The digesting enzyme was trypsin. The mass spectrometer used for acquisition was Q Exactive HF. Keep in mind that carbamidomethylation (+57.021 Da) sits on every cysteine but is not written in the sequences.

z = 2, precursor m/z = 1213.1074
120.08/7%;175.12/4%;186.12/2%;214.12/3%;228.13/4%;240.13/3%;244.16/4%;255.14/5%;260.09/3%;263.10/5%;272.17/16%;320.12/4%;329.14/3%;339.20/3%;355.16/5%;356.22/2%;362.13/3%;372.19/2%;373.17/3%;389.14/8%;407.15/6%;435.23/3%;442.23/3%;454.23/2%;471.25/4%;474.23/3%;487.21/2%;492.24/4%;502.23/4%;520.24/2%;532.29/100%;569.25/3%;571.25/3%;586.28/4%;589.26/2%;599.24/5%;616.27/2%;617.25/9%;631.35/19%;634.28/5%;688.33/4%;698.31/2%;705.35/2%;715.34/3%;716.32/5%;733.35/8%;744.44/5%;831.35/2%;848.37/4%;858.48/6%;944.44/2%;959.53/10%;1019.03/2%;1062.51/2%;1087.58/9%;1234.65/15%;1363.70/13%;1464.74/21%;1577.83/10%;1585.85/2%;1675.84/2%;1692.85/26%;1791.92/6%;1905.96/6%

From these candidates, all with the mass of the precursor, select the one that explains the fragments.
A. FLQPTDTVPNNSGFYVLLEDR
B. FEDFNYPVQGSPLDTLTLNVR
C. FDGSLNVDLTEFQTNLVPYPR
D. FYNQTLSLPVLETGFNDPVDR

It is C, FDGSLNVDLTEFQTNLVPYPR.

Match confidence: secure
Annotated peaks: 532.29 [y4], 1692.85 [y14], 1464.74 [y12], 631.35 [y5], 272.17 [y2], 1234.65 [y10], 1363.70 [y11], 1577.83 [y13], 959.53 [y8], 1087.58 [y9], 617.25 [b6-NH3], 389.14 [b4-H2O], 733.35 [b7], 120.08 [immonium F], 858.48 [y7], 1791.92 [y15], 1905.96 [y16], 407.15 [b4], 255.14 [y2-NH3], 634.28 [b6], 716.32 [b7-NH3], 263.10 [b2], 744.44 [y6], 492.24 [a5], 320.12 [b3], 228.13 [int(LN)], 848.37 [b8], 175.12 [y1], 502.23 [b5-H2O], 435.23 [y3], 715.34 [b7-H2O], 373.17 [int(DGSL)], 214.12 [int(NV)], 442.23 [int(LNVD)], 260.09 [int(DGS)], 329.14 [int(NVD)], 372.19 [int(GSLN)], 616.27 [b6-H2O], 520.24 [b5], 1675.84 [y14-NH3], 1062.51 [b10], 186.12 [int(NV-CO)], 705.35 [a7], 944.44 [b9-NH3], 831.35 [b8-NH3]